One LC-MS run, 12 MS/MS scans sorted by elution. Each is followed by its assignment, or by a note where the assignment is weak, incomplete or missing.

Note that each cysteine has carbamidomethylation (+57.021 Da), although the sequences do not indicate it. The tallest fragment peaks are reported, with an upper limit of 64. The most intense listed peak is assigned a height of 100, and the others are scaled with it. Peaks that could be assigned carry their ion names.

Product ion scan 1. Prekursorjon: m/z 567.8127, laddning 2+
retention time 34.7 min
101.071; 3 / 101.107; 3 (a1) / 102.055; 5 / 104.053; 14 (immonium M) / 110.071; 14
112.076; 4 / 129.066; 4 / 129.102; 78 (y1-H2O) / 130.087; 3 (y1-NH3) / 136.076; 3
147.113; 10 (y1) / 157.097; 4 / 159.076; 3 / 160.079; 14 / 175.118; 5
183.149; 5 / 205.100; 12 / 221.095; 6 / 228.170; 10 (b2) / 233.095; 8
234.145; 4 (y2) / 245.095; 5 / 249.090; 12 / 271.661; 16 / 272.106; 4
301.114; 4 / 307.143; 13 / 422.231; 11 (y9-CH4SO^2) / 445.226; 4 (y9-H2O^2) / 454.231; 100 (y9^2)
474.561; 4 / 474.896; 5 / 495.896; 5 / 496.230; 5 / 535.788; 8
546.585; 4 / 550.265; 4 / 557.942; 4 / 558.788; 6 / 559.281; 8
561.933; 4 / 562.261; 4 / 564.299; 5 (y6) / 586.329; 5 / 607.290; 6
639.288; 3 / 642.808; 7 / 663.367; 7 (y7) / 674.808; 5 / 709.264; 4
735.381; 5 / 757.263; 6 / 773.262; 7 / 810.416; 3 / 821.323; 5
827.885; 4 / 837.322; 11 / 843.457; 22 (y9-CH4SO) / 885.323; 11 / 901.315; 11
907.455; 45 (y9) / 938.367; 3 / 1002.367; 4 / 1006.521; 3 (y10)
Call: KVPM(ox)VSATASK [99%]
Monoisotopic mass: 1133.6114 Da; Bond coverage: 6 of 10; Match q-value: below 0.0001

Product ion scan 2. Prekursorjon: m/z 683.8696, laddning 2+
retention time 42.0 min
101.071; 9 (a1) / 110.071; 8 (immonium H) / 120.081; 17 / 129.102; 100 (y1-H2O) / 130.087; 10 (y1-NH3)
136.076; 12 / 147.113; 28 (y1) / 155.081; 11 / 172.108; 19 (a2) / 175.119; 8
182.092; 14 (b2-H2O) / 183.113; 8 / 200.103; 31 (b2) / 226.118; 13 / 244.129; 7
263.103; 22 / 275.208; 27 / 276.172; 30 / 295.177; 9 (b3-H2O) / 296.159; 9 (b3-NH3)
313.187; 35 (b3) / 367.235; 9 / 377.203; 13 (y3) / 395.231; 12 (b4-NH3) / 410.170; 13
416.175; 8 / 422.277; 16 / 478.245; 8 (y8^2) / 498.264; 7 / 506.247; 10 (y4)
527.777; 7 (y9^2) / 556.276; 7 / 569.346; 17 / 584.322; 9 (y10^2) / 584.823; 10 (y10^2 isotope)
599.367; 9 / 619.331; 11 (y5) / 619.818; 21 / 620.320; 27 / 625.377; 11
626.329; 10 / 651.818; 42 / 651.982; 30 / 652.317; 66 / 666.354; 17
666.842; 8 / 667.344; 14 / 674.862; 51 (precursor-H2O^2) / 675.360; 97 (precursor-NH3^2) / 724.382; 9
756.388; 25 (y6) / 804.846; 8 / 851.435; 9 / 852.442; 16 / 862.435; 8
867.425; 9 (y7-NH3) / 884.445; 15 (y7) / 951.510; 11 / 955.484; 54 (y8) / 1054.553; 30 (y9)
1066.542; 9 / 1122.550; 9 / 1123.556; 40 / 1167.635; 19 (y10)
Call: QALVAQHLETEK [99%]
Monoisotopic mass: 1365.7252 Da; Bond coverage: 9 of 11; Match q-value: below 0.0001

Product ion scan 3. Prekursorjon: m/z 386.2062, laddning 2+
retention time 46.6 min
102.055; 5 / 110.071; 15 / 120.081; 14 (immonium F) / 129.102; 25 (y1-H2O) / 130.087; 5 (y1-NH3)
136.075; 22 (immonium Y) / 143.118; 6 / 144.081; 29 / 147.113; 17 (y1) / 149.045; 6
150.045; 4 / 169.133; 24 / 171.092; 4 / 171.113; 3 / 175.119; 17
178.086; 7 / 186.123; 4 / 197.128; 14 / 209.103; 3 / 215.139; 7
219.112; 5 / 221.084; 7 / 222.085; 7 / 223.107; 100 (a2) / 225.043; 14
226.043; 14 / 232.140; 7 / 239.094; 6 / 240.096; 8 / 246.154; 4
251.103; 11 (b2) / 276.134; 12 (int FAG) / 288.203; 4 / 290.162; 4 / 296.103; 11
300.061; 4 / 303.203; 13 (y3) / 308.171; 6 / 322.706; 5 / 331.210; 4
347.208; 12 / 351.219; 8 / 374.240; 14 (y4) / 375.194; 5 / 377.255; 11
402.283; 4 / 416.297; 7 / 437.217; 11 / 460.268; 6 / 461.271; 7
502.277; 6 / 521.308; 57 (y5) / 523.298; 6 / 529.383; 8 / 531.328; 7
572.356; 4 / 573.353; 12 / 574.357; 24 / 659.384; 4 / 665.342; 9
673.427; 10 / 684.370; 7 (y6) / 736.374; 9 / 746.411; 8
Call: SYFAGVK [99%]
Monoisotopic mass: 770.3963 Da; Bond coverage: 5 of 6; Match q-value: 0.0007

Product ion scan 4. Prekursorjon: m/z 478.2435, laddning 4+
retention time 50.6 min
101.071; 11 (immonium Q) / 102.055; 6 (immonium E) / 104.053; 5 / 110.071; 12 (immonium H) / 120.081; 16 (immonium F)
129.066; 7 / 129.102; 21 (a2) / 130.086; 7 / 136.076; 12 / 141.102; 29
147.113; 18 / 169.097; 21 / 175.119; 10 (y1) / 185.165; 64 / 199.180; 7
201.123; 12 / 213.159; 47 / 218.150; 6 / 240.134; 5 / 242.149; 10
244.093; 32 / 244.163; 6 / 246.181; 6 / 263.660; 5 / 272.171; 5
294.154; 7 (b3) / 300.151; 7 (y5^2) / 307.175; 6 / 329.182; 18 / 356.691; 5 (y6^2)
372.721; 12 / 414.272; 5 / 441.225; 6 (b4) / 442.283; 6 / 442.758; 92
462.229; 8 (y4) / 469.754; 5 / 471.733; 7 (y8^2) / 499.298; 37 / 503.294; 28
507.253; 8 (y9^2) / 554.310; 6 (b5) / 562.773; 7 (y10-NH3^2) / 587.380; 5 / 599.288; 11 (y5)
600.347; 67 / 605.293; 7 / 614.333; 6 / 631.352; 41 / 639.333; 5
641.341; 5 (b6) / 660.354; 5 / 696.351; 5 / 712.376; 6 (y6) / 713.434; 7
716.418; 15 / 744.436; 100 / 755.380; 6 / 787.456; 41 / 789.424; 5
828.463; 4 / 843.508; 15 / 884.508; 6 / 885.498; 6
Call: GVHFLSQQATELHEASR [90%]
Monoisotopic mass: 1908.9442 Da; Bond coverage: 10 of 16; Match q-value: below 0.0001
Apparently also in the isolation window: AGDITGGLPR (2+, m/z 478.76): b2 129.066, b3 244.093, y2 272.171, y5 499.298, y6 600.347, y7 713.434, y8 828.463

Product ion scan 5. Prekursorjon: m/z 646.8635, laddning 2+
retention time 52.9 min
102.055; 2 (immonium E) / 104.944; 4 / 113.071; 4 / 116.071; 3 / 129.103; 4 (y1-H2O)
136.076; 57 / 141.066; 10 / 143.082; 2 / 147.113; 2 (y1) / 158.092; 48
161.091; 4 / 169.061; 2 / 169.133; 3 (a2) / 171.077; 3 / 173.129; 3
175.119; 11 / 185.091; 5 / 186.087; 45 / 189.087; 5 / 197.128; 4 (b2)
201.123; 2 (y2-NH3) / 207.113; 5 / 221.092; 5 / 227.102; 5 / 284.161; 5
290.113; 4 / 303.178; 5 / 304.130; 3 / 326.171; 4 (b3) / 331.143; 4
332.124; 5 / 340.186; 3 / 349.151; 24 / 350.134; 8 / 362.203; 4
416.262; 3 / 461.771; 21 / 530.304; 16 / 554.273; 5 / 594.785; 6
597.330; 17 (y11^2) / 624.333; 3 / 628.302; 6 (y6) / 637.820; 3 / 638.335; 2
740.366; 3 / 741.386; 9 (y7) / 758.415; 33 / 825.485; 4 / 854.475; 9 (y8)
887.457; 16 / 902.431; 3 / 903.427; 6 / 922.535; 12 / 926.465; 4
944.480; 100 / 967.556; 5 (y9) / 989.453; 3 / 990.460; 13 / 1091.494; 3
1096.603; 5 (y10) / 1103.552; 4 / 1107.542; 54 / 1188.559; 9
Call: VPEILLSGHEAK [90%]
Monoisotopic mass: 1291.7136 Da; Bond coverage: 7 of 11; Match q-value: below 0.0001; Organism: Bacteroides intestinalis
Apparently also in the isolation window: NAYGEIDNLQR (2+, m/z 646.82): y1 175.119, b2 186.087, y2 303.178, b3 349.151, y3 416.262, y4 530.304, y6 758.415, y7 887.457, y8 944.480, y9 1107.542

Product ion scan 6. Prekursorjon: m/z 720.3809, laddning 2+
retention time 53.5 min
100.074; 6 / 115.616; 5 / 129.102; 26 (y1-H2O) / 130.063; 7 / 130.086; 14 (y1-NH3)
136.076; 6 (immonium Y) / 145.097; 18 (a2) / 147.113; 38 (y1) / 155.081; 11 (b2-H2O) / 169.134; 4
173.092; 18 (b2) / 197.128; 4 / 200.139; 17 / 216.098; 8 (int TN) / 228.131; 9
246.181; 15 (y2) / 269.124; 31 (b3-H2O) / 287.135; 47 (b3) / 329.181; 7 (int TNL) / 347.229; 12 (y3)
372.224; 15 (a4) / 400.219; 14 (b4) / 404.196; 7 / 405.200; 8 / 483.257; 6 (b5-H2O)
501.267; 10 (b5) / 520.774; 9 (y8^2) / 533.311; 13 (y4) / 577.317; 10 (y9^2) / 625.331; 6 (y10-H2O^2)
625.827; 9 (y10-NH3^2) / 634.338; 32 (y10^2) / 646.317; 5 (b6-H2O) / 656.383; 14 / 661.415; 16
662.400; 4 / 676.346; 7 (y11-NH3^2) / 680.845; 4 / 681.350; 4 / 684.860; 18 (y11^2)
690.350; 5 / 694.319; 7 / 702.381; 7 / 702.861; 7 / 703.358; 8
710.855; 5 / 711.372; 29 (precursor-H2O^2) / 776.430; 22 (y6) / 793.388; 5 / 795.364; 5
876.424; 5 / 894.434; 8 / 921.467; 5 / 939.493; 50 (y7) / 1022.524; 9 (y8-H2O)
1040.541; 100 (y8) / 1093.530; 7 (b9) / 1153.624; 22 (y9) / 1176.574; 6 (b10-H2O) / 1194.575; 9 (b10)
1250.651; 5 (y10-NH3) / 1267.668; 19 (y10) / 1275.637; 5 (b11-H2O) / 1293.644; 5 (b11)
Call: ATNLTYDKWTVK [99%]
Monoisotopic mass: 1438.7456 Da; Bond coverage: 10 of 11; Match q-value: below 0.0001

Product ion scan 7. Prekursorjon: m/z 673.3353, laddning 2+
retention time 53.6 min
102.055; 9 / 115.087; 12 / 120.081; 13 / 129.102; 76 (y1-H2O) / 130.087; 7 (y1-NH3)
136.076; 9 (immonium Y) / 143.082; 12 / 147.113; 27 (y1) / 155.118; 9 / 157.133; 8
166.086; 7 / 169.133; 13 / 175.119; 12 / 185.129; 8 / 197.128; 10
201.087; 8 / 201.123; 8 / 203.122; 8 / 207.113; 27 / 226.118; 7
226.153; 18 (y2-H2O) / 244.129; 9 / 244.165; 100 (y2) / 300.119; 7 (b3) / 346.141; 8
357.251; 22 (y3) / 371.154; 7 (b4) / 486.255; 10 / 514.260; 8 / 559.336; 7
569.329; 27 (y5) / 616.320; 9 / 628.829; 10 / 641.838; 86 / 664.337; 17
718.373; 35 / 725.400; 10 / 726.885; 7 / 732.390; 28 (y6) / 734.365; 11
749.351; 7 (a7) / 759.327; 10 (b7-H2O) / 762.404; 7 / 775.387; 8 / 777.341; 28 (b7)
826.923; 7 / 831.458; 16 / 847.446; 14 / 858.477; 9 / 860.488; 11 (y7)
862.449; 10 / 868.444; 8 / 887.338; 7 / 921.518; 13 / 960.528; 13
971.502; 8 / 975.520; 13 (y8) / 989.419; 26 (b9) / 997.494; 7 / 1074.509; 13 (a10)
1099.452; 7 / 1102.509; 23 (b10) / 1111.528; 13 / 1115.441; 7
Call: (pyro)-QSTADKYPDLPK [99%]
Monoisotopic mass: 1344.6561 Da; Bond coverage: 8 of 11; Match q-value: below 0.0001

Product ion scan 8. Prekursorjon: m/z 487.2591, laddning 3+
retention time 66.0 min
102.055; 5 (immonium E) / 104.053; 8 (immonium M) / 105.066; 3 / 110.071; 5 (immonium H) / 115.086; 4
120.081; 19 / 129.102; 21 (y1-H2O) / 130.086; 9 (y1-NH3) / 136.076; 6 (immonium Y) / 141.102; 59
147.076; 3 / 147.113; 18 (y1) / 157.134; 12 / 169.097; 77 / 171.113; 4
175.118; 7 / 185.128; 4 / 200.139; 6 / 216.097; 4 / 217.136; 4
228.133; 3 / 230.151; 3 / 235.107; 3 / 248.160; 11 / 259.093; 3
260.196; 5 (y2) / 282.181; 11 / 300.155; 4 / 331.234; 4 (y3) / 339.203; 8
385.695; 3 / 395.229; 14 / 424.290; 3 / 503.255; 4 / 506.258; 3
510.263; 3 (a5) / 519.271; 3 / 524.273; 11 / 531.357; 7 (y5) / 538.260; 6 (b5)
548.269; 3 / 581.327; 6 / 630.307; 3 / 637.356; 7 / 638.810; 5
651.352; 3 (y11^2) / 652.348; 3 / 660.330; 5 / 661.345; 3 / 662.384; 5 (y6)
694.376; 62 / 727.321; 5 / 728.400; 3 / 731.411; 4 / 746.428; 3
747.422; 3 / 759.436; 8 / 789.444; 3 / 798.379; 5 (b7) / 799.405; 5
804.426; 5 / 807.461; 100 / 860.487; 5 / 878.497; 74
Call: TGEHLPYMTVALK [90%]
Monoisotopic mass: 1458.7541 Da; Bond coverage: 7 of 12; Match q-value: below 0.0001

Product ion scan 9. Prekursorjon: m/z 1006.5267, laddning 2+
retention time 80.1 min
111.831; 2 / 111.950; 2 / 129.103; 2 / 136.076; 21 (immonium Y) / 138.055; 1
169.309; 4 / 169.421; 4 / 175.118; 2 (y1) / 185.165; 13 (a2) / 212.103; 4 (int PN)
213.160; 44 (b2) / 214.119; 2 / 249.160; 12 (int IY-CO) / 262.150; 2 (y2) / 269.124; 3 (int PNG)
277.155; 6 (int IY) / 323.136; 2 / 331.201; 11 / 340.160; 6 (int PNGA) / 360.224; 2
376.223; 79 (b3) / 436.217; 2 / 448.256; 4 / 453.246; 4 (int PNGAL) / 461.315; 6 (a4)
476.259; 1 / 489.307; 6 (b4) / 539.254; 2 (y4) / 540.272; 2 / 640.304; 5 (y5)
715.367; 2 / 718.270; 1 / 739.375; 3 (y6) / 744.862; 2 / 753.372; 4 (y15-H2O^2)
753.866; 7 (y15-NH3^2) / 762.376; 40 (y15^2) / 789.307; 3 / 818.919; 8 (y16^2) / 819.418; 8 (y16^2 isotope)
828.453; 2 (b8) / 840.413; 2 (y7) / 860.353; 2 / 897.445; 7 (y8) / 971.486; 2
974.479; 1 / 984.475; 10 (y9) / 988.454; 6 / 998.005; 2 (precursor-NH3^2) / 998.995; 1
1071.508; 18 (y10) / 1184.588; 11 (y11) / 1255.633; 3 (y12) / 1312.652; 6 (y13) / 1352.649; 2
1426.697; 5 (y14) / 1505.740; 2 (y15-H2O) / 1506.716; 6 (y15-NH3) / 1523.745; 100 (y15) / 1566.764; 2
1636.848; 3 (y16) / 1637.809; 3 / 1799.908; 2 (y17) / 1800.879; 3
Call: VIYIPNGALSSGTVTNYSR [99%]
Monoisotopic mass: 2011.0375 Da; Bond coverage: 16 of 18; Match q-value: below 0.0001

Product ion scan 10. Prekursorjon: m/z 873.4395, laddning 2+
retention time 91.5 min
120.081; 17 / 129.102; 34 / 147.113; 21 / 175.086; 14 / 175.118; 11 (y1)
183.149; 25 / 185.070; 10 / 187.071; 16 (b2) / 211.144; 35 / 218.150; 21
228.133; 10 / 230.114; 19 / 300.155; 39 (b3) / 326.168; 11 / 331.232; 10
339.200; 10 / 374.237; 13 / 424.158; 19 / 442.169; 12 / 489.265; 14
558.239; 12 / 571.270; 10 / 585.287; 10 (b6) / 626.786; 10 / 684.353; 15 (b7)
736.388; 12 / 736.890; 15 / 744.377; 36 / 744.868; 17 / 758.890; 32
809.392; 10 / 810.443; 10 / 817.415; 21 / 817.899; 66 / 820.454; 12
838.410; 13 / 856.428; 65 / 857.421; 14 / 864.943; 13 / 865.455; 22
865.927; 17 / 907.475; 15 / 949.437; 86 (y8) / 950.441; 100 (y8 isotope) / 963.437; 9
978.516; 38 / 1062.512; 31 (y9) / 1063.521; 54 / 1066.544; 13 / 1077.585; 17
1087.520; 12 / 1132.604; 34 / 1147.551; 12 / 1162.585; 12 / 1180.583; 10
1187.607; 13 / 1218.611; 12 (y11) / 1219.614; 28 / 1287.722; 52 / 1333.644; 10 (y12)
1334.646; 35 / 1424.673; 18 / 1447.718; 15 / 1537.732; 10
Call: DAILDGVIPNEYEAAR [99%]
Monoisotopic mass: 1744.8632 Da; Bond coverage: 8 of 15; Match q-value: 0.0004

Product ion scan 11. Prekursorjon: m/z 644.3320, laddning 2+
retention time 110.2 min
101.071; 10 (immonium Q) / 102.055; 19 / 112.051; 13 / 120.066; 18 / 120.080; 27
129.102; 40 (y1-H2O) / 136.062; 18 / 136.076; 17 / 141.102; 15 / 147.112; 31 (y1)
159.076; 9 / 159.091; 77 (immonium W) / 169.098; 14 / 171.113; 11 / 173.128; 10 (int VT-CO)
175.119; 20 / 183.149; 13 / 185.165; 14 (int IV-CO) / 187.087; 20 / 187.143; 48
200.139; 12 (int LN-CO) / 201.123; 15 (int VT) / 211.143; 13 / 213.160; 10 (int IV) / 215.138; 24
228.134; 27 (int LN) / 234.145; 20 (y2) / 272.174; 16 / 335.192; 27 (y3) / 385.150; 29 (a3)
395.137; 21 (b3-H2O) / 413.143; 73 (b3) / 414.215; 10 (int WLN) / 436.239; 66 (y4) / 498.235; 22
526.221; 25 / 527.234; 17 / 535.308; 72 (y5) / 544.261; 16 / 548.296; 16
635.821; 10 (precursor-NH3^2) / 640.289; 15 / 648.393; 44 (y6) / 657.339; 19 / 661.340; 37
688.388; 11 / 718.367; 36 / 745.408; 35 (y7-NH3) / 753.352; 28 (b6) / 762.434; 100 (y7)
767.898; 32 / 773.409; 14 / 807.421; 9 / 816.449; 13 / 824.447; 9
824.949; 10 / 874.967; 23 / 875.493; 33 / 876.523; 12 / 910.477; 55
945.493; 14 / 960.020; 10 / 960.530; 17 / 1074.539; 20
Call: (pyro)-QDWLNIVTTSK [99%]
Monoisotopic mass: 1286.6507 Da; Bond coverage: 8 of 10; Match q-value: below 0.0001

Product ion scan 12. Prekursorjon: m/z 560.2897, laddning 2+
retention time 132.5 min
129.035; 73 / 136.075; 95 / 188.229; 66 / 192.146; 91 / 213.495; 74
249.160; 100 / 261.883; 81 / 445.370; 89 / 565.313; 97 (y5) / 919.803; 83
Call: LEPNTM(ox)ASLK [60%] or another sequence or form [40%]

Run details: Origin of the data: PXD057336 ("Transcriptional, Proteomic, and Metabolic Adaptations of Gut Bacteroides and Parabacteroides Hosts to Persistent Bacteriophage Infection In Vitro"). Enzymatic digestion was performed using trypsin. Recorded with HCD fragmentation (instrument: Orbitrap Exploris 480).